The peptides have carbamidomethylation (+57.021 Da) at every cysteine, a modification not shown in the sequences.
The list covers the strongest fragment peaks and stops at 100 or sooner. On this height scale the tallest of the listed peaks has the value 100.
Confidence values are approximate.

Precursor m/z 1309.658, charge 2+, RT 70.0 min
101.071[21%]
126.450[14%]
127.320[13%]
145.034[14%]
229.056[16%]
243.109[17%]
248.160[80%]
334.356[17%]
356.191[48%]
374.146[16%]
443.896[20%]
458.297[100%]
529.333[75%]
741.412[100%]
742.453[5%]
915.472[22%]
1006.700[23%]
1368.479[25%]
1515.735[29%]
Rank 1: INQMFEGLGLGVEVTDSSPDAPITK
P(correct): 0.90
PTMs: none
Monoisotopic mass: 2617.2945 Da
Matched intensity: 73%
Backbone bonds with an ion: 6 of 24
Protein: VpsA (A0A191VM26)
Position in protein: 79-103
What each peak is:
248.160 y2
458.297 y4
529.333 y5
741.412 y7
915.472 y9
356.191 b3
243.109 NQ internal
374.146 NQM internal
101.071 immonium Q

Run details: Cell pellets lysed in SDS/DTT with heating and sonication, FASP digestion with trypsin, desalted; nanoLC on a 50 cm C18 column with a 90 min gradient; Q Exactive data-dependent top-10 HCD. Recorded for this sample: material: cell pellet. The sample was digested using trypsin. Measured on Q Exactive.